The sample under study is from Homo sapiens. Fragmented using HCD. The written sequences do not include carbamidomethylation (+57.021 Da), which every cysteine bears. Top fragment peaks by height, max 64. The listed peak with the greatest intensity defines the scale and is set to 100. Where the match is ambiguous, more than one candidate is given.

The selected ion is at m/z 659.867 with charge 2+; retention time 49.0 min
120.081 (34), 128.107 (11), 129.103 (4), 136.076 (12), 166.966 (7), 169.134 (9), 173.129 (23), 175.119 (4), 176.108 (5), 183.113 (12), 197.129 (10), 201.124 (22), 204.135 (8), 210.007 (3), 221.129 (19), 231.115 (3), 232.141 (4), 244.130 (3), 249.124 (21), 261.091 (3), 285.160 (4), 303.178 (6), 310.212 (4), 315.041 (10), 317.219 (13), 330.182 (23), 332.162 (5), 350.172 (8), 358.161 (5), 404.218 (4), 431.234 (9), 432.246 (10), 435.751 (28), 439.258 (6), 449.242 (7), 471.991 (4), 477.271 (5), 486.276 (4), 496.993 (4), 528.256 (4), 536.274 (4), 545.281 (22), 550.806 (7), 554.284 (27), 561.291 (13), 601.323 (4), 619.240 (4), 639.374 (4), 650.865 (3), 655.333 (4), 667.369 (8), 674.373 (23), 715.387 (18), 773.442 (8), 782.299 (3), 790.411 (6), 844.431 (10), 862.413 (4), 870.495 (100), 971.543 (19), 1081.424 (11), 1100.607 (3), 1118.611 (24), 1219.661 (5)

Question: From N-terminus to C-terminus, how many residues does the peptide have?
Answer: 12 residues.

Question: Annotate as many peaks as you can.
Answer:
mz,ion
120.081,F immonium
129.103,y(1)-H2O
169.134,int. PV-CO
173.129,a(2)
183.113,b(2)-H2O
197.129,int. PV
201.124,b(2)
204.135,y(2)
221.129,int. TF-CO
231.115,int. TF-H2O
249.124,int. TF
310.212,int. PVI
317.219,y(3)
330.182,b(3)-H2O
332.162,int. TFT-H2O
350.172,int. TFT
358.161,int. IED
431.234,b(4)-H2O
432.246,y(4)
435.751,y(8) 2+
439.258,int. PVIE
449.242,b(4)
477.271,y(9)-H2O 2+
486.276,y(9) 2+
550.806,y(10)-H2O 2+
554.284,int. PVIED
561.291,y(5)
601.323,y(11)-H2O 2+
650.865,precursor-H2O 2+
667.369,int. PVIEDI
674.373,y(6)
773.442,y(7)
870.495,y(8)
971.543,y(9)
1100.607,y(10)-H2O
1118.611,y(10)
1219.661,y(11)

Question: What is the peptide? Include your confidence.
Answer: VTFTPVIEDIGK [confident, 99%]

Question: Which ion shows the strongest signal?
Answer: The identity of the m/z 870.495 peak is y(8): the last 8 residues (PVIEDIGK), charge 1+.

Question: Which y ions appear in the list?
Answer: y2, y3, y4, y5, y6, y7, y8, y9, y10 and y11.

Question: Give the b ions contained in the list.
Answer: b2 and b4.

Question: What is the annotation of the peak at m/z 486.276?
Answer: The ion y(9) 2+ gives the peak at m/z 486.276; it corresponds to the last 9 residues (TPVIEDIGK), charge 2+.